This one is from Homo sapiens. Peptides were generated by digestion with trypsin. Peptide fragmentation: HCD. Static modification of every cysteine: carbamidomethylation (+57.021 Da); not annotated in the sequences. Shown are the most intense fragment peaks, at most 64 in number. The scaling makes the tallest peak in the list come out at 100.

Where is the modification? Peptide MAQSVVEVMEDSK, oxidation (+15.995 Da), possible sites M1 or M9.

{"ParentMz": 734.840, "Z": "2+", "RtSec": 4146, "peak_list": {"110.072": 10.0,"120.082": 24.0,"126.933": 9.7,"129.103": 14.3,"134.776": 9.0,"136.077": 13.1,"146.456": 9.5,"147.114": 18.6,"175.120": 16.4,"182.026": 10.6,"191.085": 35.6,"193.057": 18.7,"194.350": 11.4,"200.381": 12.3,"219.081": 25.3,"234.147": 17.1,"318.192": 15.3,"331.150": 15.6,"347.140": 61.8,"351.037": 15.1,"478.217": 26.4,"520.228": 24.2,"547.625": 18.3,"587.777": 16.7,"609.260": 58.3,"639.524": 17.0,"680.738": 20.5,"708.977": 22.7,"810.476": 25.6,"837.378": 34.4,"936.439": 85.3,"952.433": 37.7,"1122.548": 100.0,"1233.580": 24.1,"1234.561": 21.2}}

M1 carries the modification: M[Oxidation]AQSVVEVMEDSK. The ion evidence from b3 at 347.140, y8 at 936.439 and y10 at 1122.548 matches a modified M1 and not a modification on M9.

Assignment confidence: 0.99
Peak identities: y1 = 147.114, y2 = 234.147, y4 = 478.217, y5 = 609.260, y7 = 837.378, y8 = 936.439, y10 = 1122.548, b2 = 219.081, b3 = 347.140, y1-H2O = 129.103, y11-NH3 = 1233.580, a2 = 191.085